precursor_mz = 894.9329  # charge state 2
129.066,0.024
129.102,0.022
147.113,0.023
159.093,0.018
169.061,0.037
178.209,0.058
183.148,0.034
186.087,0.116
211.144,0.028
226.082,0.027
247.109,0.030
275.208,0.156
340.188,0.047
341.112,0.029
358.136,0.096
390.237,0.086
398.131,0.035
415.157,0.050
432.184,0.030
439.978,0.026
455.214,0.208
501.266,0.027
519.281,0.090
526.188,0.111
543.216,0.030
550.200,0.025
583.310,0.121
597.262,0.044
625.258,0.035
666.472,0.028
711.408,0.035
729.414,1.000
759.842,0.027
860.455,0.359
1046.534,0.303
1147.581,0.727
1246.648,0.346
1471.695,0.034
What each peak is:
- y6, 729.414
- y9, 1147.581
- y7, 860.455
- y10, 1246.648
- y8, 1046.534
- PLED internal, 455.214
- y2, 275.208
- PLEDK internal, 583.310
- b2, 186.087
- b5-NH3, 526.188
- QDN internal, 358.136
- y4, 519.281
- y3, 390.237
- b4, 415.157
- PLE internal, 340.188
- b2-NH3, 169.061
- y6-H2O, 711.408
- b6-NH3, 625.258
- b4-NH3, 398.131
- PL-CO internal, 183.148
- b5, 543.216
- PL internal, 211.144
- y4-H2O, 501.266
- y1, 147.113
- y1-H2O, 129.102
- imm(W), 159.093
Best match: GQDNQVTWMPLEDKK
Match probability: 99%
Modifications: none
Molecular formula: C77H121N21O26S
Calculated mass: 1787.8512 Da
Matched intensity: 92%
Backbone bonds with an ion: 11 of 14
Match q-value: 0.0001
Protein match: Nucleoporin Nup43 (LOC113496447, A0A7E5VT44)
Protein's organism: Trichoplusia ni
Residues whose order the peaks leave open: G1-Q2, D3-N4, P10-L11

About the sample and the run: Species listed for the study: Spodoptera frugiperda and Trichoplusia ni. Experimental condition: strain: High Five; material: cells; extract: tryptic peptides, high pH reversed-phase prefractionated; method: MaxQuant Andromeda peak list, HCD FTMS. Digest: trypsin. Note that fragments of known charge are reported as if singly charged.